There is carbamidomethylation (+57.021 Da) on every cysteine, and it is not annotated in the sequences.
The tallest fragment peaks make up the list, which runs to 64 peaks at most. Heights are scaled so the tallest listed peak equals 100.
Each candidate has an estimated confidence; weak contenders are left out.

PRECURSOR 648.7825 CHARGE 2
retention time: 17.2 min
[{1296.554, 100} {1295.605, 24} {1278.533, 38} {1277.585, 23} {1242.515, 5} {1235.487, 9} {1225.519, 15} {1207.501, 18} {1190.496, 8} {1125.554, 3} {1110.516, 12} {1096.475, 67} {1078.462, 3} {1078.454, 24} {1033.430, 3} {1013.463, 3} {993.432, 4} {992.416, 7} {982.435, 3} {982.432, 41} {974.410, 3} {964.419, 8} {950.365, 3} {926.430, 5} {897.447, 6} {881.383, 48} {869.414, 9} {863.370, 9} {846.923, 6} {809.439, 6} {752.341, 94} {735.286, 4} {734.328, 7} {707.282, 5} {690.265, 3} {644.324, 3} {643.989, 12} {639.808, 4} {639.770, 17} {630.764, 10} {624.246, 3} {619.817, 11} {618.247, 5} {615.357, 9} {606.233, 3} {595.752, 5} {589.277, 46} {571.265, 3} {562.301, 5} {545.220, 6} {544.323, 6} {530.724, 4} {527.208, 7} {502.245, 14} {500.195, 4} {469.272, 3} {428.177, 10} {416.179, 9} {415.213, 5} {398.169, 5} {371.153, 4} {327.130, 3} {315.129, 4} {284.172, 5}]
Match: AENTEYSSMHK
Confidence in the match: secure, 99%
Other candidates: none found
Chemical formula: C53H81N15O21S; Calculated mass: 1295.5452 Da; Error: +4.0 ppm; Bonds covered: 9 of 10; Neutral mass: 1295.550 Da; Order not fixed by the main ion series: H10-K11
Interpreted peaks: y2 = 284.17, b3 = 315.13, b4-H2O = 398.17, y3 = 415.21, b4 = 416.18, y4 = 502.25, b5-H2O = 527.21, b5 = 545.22, y5-H2O = 571.27, y5 = 589.28, prec-H2O²⁺ = 639.77, y6-H2O = 734.33, y6 = 752.34, y7-H2O = 863.37, y7 = 881.38, y8-H2O = 964.42, y8 = 982.43, y9-H2O = 1078.46, y9 = 1096.48, y10-H2O = 1207.50, y10 = 1225.52, prec = 1296.55

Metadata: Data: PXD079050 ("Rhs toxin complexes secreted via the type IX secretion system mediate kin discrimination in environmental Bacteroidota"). The sample was sourced from Chryseobacterium nematophagum. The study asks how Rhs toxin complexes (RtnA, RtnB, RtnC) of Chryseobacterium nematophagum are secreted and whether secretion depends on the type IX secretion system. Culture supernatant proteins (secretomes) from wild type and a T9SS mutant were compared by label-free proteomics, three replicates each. Sample details: material: culture supernatant (secreted proteins); time: overnight culture; extract: TCA precipitation. Proteins were subjected to digestion with trypsin. For these measurements the instrument was timsTOF HT.